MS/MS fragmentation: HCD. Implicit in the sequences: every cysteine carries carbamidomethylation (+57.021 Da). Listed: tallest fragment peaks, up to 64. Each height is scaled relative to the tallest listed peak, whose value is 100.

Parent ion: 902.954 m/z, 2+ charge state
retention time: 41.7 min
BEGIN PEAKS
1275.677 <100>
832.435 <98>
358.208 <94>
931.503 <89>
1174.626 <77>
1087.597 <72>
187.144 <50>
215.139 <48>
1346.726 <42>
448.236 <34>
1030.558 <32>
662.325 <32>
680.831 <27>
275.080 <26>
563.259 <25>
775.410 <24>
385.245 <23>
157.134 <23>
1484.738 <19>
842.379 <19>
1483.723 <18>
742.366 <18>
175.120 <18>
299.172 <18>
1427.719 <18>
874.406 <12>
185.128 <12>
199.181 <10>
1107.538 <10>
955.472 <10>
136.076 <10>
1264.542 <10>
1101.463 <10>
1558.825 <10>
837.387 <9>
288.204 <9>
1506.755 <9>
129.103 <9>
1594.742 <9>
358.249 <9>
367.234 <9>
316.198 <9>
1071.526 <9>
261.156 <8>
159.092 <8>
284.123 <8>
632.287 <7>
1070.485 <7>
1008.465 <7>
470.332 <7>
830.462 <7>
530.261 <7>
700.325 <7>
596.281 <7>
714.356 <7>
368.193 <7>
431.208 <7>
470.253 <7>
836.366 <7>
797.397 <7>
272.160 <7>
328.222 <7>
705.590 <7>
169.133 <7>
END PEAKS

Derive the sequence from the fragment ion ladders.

In neutral form, the 2+ precursor at m/z 902.954 has a mass of 1803.893 Da.

With water plus a proton (19.018) as the starting point, the y ladder from the C-terminus reads:
y1 175.120: +156.102 = R
y2 288.204: +113.084 = L/I
y3 448.236: +160.032 = C(+57.02)
y4 563.259: +115.023 = maybe D
y5 662.325: +99.066 = V
y6 775.410: +113.085 = L/I
y7 832.435: +57.025 = G
y8 931.503: +99.068 = V
y9 1030.558: +99.055 = V
y10 1087.597: +57.039 = G
y11 1174.626: +87.029 = S
y12 1275.677: +101.051 = T
y13 1346.726: +71.049 = A
y14 1506.755: +160.029 = C(+57.02)
The last y ion falls 298.15 short of MH+, which corresponds to an unassigned stretch

With a proton (1.007) as the starting point, the b ladder from the N-terminus reads:
b2 185.128: +184.121 = a gap (could be A + L/I, in either order)
b3 299.172: +114.044 = N
b? 874.406: +575.234 = an unassigned stretch

The steps fix (184.121 Da)NCATSGVVGLV(115.023 Da)CLR, where a mass stands for residues that they leave open. Any L could be I.

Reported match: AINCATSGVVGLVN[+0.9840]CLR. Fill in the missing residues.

184.121 = AI (calculated 184.121)
115.023 = N[+0.9840] (calculated 115.027)
Whole peptide: calculated 1803.897 Da, measured 1803.893.

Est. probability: 99%
Fragment annotation: y12 at 1275.677, y7 at 832.435, y8 at 931.503, y11 at 1174.626, y10 at 1087.597, y13 at 1346.726, y3 at 448.236, y9 at 1030.558, y5 at 662.325, NC internal at 275.080, y4 at 563.259, y6 at 775.410, a2 at 157.134, y1 at 175.120, b3 at 299.172, b9 at 874.406, b2 at 185.128, b10-H2O at 955.472, y2 at 288.204, y14 at 1506.755, y3-NH3 at 431.208